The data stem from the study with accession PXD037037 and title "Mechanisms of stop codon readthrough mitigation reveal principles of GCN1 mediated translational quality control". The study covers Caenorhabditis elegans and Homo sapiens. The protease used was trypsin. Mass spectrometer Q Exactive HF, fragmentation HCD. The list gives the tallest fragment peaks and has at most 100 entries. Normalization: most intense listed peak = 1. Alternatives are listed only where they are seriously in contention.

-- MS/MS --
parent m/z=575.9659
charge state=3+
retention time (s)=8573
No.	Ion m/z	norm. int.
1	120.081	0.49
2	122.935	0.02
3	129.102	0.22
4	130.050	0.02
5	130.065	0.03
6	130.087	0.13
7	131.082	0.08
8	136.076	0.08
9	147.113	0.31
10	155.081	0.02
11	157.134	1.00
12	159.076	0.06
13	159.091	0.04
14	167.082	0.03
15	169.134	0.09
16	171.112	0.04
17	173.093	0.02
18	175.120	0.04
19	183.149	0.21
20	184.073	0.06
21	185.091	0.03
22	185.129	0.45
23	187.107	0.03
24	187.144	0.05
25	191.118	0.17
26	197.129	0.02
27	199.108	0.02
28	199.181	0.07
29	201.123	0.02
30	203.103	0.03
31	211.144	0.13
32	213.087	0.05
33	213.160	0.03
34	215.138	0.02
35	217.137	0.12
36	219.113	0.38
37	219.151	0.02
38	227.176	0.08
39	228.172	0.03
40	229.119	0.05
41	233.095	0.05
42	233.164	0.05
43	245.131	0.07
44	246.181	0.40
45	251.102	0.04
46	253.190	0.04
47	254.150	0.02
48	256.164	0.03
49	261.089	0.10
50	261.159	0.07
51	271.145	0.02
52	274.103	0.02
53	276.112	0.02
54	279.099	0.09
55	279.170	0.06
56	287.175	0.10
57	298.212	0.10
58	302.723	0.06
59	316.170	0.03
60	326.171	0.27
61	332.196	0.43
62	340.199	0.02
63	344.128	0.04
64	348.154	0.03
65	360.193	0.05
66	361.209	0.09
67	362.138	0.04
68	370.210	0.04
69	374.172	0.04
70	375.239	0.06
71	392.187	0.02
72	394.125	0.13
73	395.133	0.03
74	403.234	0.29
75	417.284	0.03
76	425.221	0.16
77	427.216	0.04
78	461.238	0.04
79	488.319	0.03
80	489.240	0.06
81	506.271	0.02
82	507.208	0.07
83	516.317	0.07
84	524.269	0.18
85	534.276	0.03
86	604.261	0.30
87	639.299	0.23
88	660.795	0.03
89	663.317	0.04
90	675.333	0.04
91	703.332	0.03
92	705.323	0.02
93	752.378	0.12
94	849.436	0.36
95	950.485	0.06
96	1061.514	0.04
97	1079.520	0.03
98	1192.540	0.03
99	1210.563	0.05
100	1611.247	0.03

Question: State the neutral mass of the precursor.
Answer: From (m/z − 1.00728) × 3 we get 1724.876 Da.

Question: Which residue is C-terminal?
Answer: K (lysine).

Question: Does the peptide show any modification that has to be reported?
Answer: Negative.

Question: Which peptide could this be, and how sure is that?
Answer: AIFALMETPLDYDVK
Confidence: 0.99
Other possibilities: none found

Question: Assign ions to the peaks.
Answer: a2 = 157.134 | immonium F = 120.081 | b2 = 185.129 | b3 = 332.196 | y2 = 246.181 | internal-FA = 219.113 | y7 = 849.436 | y1 = 147.113 | internal-PLDYD = 604.261 | b4 = 403.234 | internal-PLD = 326.171 | y5 = 639.299 | y1-H2O = 129.102 | internal-PL-CO = 183.149 | y4 = 524.269 | internal-FA-CO = 191.118 | y7^2 = 425.221 | internal-DYD = 394.125 | internal-PL = 211.144 | y1-NH3 = 130.087 | internal-LM-CO = 217.137 | y6 = 752.378 | internal-ME = 261.089 | internal-DY = 279.099 | y3 = 361.209 | immonium Y = 136.076 | b5 = 516.317 | internal-LDYD = 507.208 | internal-IF = 261.159 | internal-LM = 245.131 | y8 = 950.485 | a4 = 375.239 | internal-IF-CO = 233.164 | internal-LD = 229.119 | internal-ME-CO = 233.095 | y10 = 1210.563 | internal-DY-CO = 251.102 | y9-H2O = 1061.514 | internal-TPLD = 427.216 | internal-LME = 374.172 | internal-MET-H2O = 344.128 | internal-TP-CO = 171.112 | internal-MET = 362.138 | a5 = 488.319 | y9 = 1079.520 | internal-ALM = 316.170 | internal-PLDYDV = 703.332 | y2-H2O = 228.172 | internal-LD-CO = 201.123 | internal-TP = 199.108